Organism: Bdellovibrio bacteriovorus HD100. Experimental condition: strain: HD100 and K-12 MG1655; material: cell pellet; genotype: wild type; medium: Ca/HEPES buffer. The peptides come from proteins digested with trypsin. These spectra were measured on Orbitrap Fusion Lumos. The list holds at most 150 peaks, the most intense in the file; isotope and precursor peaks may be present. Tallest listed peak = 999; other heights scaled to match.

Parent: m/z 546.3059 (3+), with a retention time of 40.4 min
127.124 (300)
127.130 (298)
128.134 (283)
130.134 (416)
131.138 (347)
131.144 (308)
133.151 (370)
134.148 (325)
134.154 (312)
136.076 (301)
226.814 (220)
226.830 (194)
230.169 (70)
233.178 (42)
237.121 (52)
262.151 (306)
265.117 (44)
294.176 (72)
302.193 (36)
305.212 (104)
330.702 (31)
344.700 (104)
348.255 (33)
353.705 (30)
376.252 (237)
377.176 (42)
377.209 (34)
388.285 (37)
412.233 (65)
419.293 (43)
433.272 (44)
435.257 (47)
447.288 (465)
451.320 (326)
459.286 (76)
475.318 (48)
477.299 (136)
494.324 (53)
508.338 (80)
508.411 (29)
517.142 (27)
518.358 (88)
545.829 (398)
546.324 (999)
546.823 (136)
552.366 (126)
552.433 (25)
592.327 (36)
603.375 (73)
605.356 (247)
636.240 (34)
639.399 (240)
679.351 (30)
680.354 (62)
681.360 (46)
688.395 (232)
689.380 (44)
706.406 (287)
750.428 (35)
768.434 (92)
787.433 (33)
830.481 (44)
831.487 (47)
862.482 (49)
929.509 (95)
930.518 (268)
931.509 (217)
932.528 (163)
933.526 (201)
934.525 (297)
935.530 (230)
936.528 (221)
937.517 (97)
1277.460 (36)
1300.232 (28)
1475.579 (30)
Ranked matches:
  [TMTpro]-ATQTYESTK[TMTpro] (confidence 99%)
Calculated mass: 1635.8965 Da; Precursor mass error: -0.4 ppm; Cleavages seen: 7 of 8; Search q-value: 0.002; Source protein: Adenylate cyclase, putative (cyaB, Q6MRJ8); Organism: Bdellovibrio bacteriovorus; Neutral mass: 1635.896 Da; Residues the ladder does not order: Y5-E6
Marked peaks:
- 127.124: reporter ion
- 127.130: reporter ion
- 128.134: reporter ion
- 130.134: reporter ion
- 131.138: reporter ion
- 131.144: reporter ion
- 133.151: reporter ion
- 134.148: reporter ion
- 134.154: reporter ion
- 136.076: imm. Y
- 305.212: cleaved tag
- 348.255: a1
- 376.252: b1
- 451.320: y1
- 459.286: b2-H2O
- 477.299: b2
- 552.366: y2
- 605.356: b3
- 639.399: y3
- 688.395: b4-H2O
- 689.380: b4-NH3
- 706.406: b4
- 750.428: y4-H2O
- 931.509: y5